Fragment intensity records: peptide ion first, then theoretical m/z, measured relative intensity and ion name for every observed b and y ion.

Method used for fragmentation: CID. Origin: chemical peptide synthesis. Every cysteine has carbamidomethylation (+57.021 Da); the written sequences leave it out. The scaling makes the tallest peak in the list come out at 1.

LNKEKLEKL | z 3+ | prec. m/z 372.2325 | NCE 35
132.102 = 0.38 y1
195.123 = 0.01 y3^2+
228.134 = 0.05 b2
243.140 = 0.13 b4^2+
251.665 = 0.11 y4^2+
260.197 = 0.05 y2
307.187 = 0.22 b5^2+
315.713 = 0.69 y5^2+
356.229 = 0.07 b3
363.729 = 0.74 b6^2+
380.234 = 0.01 y6^2+
389.239 = 0.07 y3
428.250 = 0.08 b7^2+
444.282 = 0.31 y7^2+
485.272 = 0.04 b4
492.298 = 0.84 b8^2+
501.303 = 1.00 y8^2+
502.324 = 0.62 y4
613.367 = 0.07 b5
630.419 = 0.04 y5
726.451 = 0.01 b6
759.461 = 0.01 y6
855.493 = 0.01 b7

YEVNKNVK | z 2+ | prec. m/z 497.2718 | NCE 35
147.113 = 0.04 y1
246.181 = 0.03 y2
293.113 = 0.51 b2
351.219 = 0.20 y6^2+
360.224 = 0.08 y3
392.182 = 0.07 b3
415.740 = 0.16 y7^2+
424.219 = 0.03 b7^2+
488.319 = 0.68 y4
506.225 = 0.02 b4
602.362 = 0.34 y5
634.320 = 0.03 b5
701.430 = 1.00 y6
748.362 = 0.05 b6
830.473 = 0.10 y7
847.431 = 0.19 b7

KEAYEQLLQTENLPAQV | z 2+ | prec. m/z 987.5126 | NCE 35
317.182 = 0.01 y3
329.182 = 0.01 b3
414.235 = 0.55 y4
488.261 = 0.01 b8^2+
492.245 = 0.03 b4
527.319 = 0.07 y5
552.290 = 0.01 b9^2+
621.288 = 0.04 b5
641.362 = 0.04 y6
667.335 = 0.01 b11^2+
724.357 = 0.01 b12^2+
749.346 = 0.06 b6
770.404 = 0.05 y7
780.899 = 0.06 b13^2+
829.425 = 0.03 b14^2+
862.430 = 0.21 b7
864.944 = 0.05 b15^2+
871.452 = 0.23 y8
928.973 = 0.34 b16^2+
975.515 = 0.37 b8
999.511 = 0.06 y9
1103.573 = 0.34 b9
1112.595 = 0.14 y10
1204.621 = 0.11 b10
1225.679 = 0.04 y11
1333.663 = 0.11 b11
1353.737 = 0.05 y12
1447.706 = 0.08 b12
1482.780 = 0.02 y13
1560.790 = 1.00 b13
1645.843 = 0.01 y14
1657.843 = 0.01 b14
1716.880 = 0.01 y15
1728.880 = 0.06 b15
1845.923 = 0.01 y16

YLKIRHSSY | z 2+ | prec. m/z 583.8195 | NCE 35
182.081 = 0.03 y1
247.106 = 0.01 y4^2+
269.113 = 0.03 y2
277.155 = 0.09 b2
325.156 = 0.01 y5^2+
337.721 = 0.03 b5^2+
356.145 = 0.03 y3
381.698 = 0.01 y6^2+
405.250 = 0.05 b3
406.250 = 0.06 b6^2+
445.746 = 1.00 y7^2+
449.767 = 0.19 b7^2+
493.204 = 0.43 y4
493.283 = 0.43 b8^2+
502.288 = 0.54 y8^2+
518.334 = 0.19 b4
649.305 = 0.39 y5
674.435 = 0.15 b5
762.389 = 0.64 y6
811.494 = 0.15 b6
890.484 = 0.50 y7
898.526 = 0.03 b7
985.558 = 0.01 b8
1003.568 = 0.02 y8

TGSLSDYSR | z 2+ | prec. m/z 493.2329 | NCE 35
159.076 = 0.08 b2
175.119 = 0.01 y1
246.108 = 0.17 b3
262.151 = 0.06 y2
314.140 = 0.02 y5^2+
359.193 = 0.12 b4
370.682 = 0.02 y6^2+
414.198 = 0.09 y7^2+
425.214 = 0.13 y3
442.709 = 0.02 y8^2+
446.225 = 0.06 b5
540.241 = 0.29 y4
561.251 = 0.06 b6
627.273 = 1.00 y5
724.315 = 0.02 b7
740.357 = 0.29 y6
811.347 = 0.01 b8
827.389 = 0.28 y7
884.411 = 0.04 y8

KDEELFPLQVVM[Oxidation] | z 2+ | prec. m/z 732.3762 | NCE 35
244.129 = 0.01 b2
265.122 = 0.05 y2
364.190 = 0.04 y3
373.172 = 0.01 b3
381.687 = 0.01 b6^2+
430.213 = 0.01 b7^2+
492.249 = 0.04 y4
502.214 = 0.03 b4
550.785 = 0.01 b9^2+
600.319 = 0.07 b10^2+
605.333 = 0.01 y5
615.298 = 0.26 b5
649.853 = 0.11 b11^2+
702.385 = 1.00 y6
762.367 = 0.95 b6
849.454 = 0.30 y7
859.420 = 0.01 b7
962.538 = 0.03 y8
972.504 = 0.06 b8
1091.581 = 0.01 y9
1100.562 = 0.11 b9
1199.631 = 0.14 b10
1220.623 = 0.01 y10
1298.699 = 0.15 b11
1335.650 = 0.01 y11

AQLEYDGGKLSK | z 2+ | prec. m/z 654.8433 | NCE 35
200.103 = 0.21 b2
234.145 = 0.10 y2
295.187 = 0.01 y6^2+
313.187 = 0.19 b3
347.229 = 0.12 y3
434.232 = 0.03 y8^2+
442.230 = 0.16 b4
475.324 = 0.06 y4
498.753 = 0.03 y9^2+
532.345 = 0.25 y5
538.275 = 0.03 b10^2+
555.295 = 0.80 y10^2+
581.791 = 0.04 b11^2+
589.367 = 1.00 y6
605.293 = 0.16 b5
619.325 = 0.12 y11^2+
704.394 = 0.62 y7
720.320 = 0.44 b6
777.341 = 0.03 b7
834.363 = 0.31 b8
867.457 = 0.97 y8
962.458 = 0.08 b9
996.500 = 0.79 y9
1075.542 = 0.18 b10
1109.584 = 0.98 y10
1162.574 = 0.17 b11

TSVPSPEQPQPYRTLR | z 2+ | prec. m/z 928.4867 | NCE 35
288.155 = 0.03 b3
288.203 = 0.03 y2
385.208 = 0.01 b4
389.251 = 0.07 y3
472.240 = 0.01 b5
515.793 = 0.04 y8^2+
545.352 = 0.01 y4
569.293 = 0.01 b6
579.823 = 0.59 y9^2+
644.344 = 0.01 y10^2+
692.870 = 0.33 y11^2+
698.336 = 0.03 b7
708.415 = 0.05 y5
736.386 = 0.05 y12^2+
784.889 = 1.00 b14^2+
784.913 = 1.00 y13^2+
805.468 = 0.10 y6
826.394 = 0.09 b8
834.447 = 0.20 y14^2+
841.431 = 0.01 b15^2+
877.963 = 0.12 y15^2+
933.526 = 0.01 y7
1030.579 = 0.14 y8
1051.505 = 0.02 b10
1148.558 = 0.01 b11
1158.638 = 0.15 y9
1287.680 = 0.01 y10
1311.622 = 0.01 b12
1384.733 = 0.02 y11
1467.723 = 0.06 b13
1471.765 = 0.02 y12
1568.770 = 0.07 b14
1568.818 = 0.07 y13
1681.854 = 0.19 b15

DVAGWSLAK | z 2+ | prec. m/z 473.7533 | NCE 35
147.113 = 0.04 y1
215.103 = 0.36 b2
218.150 = 0.04 y2
286.140 = 0.10 b3
302.676 = 0.02 y5^2+
331.187 = 0.03 y6^2+
331.234 = 0.03 y3
343.161 = 0.07 b4
366.706 = 0.11 y7^2+
416.240 = 0.04 y8^2+
418.266 = 0.13 y4
529.241 = 0.08 b5
604.345 = 0.09 y5
616.273 = 0.03 b6
661.367 = 0.29 y6
729.357 = 0.03 b7
732.404 = 1.00 y7
800.394 = 0.08 b8
831.472 = 0.01 y8

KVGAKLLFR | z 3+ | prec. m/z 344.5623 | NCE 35
143.100 = 0.01 b3^2+
161.597 = 0.01 y2^2+
175.119 = 0.02 y1
178.618 = 0.01 b4^2+
218.139 = 0.02 y3^2+
228.171 = 0.01 b2
242.666 = 0.01 b5^2+
274.681 = 0.27 y4^2+
285.192 = 0.04 b3
299.208 = 0.06 b6^2+
322.187 = 0.26 y2
338.729 = 0.80 y5^2+
355.750 = 0.05 b7^2+
356.229 = 0.05 b4
374.247 = 0.01 y6^2+
402.758 = 0.51 y7^2+
429.284 = 0.01 b8^2+
435.271 = 0.33 y3
452.292 = 1.00 y8^2+
484.324 = 0.13 b5
548.355 = 0.11 y4
597.408 = 0.01 b6
676.450 = 0.01 y5
710.492 = 0.01 b7
747.488 = 0.01 y6
804.509 = 0.01 y7

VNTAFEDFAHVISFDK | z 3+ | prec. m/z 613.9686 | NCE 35
205.108 = 0.01 y3^2+
214.119 = 0.11 b2
262.140 = 0.01 y2
305.166 = 0.01 y5^2+
315.166 = 0.05 b3
354.700 = 0.01 y6^2+
386.203 = 0.03 b4
409.208 = 0.01 y3
423.229 = 0.04 y7^2+
458.748 = 0.02 y8^2+
496.240 = 0.02 y4
532.282 = 0.16 y9^2+
533.272 = 0.04 b5
566.757 = 0.02 b10^2+
589.796 = 0.12 y10^2+
609.324 = 0.04 y5
654.317 = 0.16 y11^2+
662.314 = 0.01 b6
708.393 = 0.09 y6
716.349 = 0.01 b13^2+
727.851 = 0.68 y12^2+
763.370 = 0.45 y13^2+
777.341 = 0.02 b7
789.883 = 0.01 b14^2+
813.894 = 1.00 y14^2+
845.452 = 0.02 y7
847.396 = 0.03 b15^2+
870.915 = 0.18 y15^2+
916.489 = 0.01 y8
924.410 = 0.01 b8
995.447 = 0.01 b9
1063.557 = 0.01 y9
1132.506 = 0.01 b10
1178.584 = 0.01 y10
1231.574 = 0.01 b11
1307.627 = 0.01 y11
1344.658 = 0.01 b12

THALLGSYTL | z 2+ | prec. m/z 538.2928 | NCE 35
233.150 = 0.22 y2
239.114 = 0.02 b2
297.174 = 0.01 b6^2+
310.151 = 0.03 b3
396.213 = 0.10 y3
422.222 = 0.07 b8^2+
423.235 = 0.13 b4
472.745 = 1.00 b9^2+
483.245 = 0.04 y4
593.341 = 0.06 b6
653.350 = 0.10 y6
680.373 = 0.13 b7
766.435 = 0.01 y7
837.472 = 0.01 y8
843.436 = 0.38 b8
944.484 = 0.24 b9
974.531 = 0.01 y9

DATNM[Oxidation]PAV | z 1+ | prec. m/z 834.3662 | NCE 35
286.176 = 0.04 y3
288.119 = 0.01 b3
402.162 = 0.02 b4
433.212 = 0.12 y4
547.254 = 0.07 y5
549.197 = 1.00 b5
646.250 = 0.02 b6
648.302 = 0.12 y6
717.287 = 0.20 b7
719.339 = 0.03 y7

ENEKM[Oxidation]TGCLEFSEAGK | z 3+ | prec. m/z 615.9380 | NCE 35
204.134 = 0.04 y2
244.093 = 0.04 b2
246.127 = 0.01 y5^2+
251.119 = 0.01 b4^2+
275.171 = 0.09 y3
319.661 = 0.06 y6^2+
373.135 = 0.04 b3
375.160 = 0.03 b6^2+
384.182 = 0.08 y7^2+
404.214 = 0.16 y4
440.724 = 0.16 y8^2+
483.686 = 0.12 b8^2+
491.246 = 0.32 y5
501.230 = 0.05 b4
520.740 = 0.10 y9^2+
540.228 = 0.15 b9^2+
549.250 = 0.13 y10^2+
599.774 = 0.11 y11^2+
604.750 = 0.43 b10^2+
638.314 = 1.00 y6
648.266 = 0.03 b5
673.292 = 0.04 y12^2+
678.284 = 0.11 b11^2+
721.800 = 0.04 b12^2+
737.339 = 0.17 y13^2+
749.313 = 0.12 b6
767.357 = 0.90 y7
786.321 = 0.05 b13^2+
801.861 = 0.16 y14^2+
806.335 = 0.04 b7
821.840 = 0.08 b14^2+
850.351 = 0.05 b15^2+
858.882 = 0.03 y15^2+
880.441 = 0.35 y8
966.366 = 0.03 b8
1040.472 = 0.08 y9
1079.450 = 0.02 b9
1097.493 = 0.01 y10
1198.541 = 0.01 y11
1208.492 = 0.01 b10